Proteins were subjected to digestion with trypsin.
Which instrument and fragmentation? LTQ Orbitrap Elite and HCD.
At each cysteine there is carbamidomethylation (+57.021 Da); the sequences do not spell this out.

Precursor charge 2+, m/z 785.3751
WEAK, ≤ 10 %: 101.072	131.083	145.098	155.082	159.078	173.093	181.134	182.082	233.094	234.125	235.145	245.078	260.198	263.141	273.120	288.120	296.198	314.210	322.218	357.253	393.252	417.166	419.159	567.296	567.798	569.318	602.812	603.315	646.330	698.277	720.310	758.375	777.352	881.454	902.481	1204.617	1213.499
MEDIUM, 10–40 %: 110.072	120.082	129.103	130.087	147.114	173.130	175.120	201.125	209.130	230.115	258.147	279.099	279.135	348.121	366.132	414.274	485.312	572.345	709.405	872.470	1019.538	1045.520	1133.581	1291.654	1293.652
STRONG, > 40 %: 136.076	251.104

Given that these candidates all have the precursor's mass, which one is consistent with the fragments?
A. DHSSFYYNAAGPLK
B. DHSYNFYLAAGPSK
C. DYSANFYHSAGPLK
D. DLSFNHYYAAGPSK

Candidate C, DYSANFYHSAGPLK.

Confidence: near certain, 99%
Fragment ions: y1 (147.114); y2 (260.198); y3 (357.253); y4 (414.274); y5 (485.312); y6 (572.345); y7 (709.405); y8 (872.470); y9 (1019.538); y10 (1133.581); y10^2+ (567.296); y11 (1204.617); y11^2+ (602.812); y12 (1291.654); y12^2+ (646.330); b2 (279.099); b3 (366.132); b6 (698.277); b11 (1213.499); y1-H2O (129.103); y1-NH3 (130.087); b3-H2O (348.121); b4-H2O (419.159); a2 (251.104); int SA-CO (131.083); int GP (155.082); int SA (159.078); int SAN (273.120); imm H (110.072); imm F (120.082); imm Y (136.076); y10^2+ isotope (567.798); y11^2+ isotope (603.315)